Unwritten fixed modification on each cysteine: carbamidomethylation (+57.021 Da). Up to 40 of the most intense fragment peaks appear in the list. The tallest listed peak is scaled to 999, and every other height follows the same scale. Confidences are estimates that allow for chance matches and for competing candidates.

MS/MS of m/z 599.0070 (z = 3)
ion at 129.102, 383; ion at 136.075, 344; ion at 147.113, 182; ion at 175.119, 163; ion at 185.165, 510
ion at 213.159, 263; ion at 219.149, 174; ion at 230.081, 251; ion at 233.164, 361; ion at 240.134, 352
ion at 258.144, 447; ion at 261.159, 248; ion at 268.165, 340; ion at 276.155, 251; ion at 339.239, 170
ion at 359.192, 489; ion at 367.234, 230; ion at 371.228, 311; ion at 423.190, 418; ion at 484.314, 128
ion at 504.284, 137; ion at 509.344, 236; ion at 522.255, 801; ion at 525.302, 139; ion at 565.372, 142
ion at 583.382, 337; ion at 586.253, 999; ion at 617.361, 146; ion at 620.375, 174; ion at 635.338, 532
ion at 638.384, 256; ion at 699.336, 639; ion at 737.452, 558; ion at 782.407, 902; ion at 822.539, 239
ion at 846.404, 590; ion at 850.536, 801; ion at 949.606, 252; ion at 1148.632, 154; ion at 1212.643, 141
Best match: VLEKLPGLVFLYM[Oxidation]EK, probability 0.99
Mods: oxidation on M13 | Theoretical neutral mass: 1794.0001 Da | Intensity explained: 85% | Bonds covered: 10 of 14 | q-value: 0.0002 | Precursor neutral mass: 1793.999 Da
Peak identities:
* 129.102 = y1-H2O
* 136.075 = immonium Y
* 147.113 = y1
* 185.165 = a2
* 213.159 = b2
* 233.164 = internal FL-CO
* 258.144 = y2-H2O
* 261.159 = internal FL
* 268.165 = internal LPG
* 276.155 = y2
* 339.239 = internal KLP
* 359.192 = y3-CH4SO
* 367.234 = internal PGLV
* 371.228 = internal LEK
* 423.190 = y3
* 484.314 = internal LEKL
* 522.255 = y4-CH4SO
* 565.372 = b5-H2O
* 583.382 = b5
* 586.253 = y4
* 635.338 = y5-CH4SO
* 699.336 = y5
* 737.452 = b7
* 782.407 = y6-CH4SO
* 822.539 = a8
* 846.404 = y6
* 850.536 = b8
* 949.606 = b9
* 1148.632 = y10-CH4SO

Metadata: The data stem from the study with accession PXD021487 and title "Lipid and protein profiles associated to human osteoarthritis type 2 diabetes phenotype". The sample material stems from Homo sapiens. Cartilage proteins digested with trypsin; peptides trapped and separated on a PepMap C18 nano column (180 min acetonitrile gradient), Q Exactive positive mode DDA top-10; label-free quantification in Proteome Discoverer 2.2. Experimental condition: material: cartilage tissue; clinical group: osteoarthritis; extract: tryptic peptide digest. Proteolytic enzyme: trypsin. For these measurements the instrument was Q Exactive and fragmentation was done by HCD.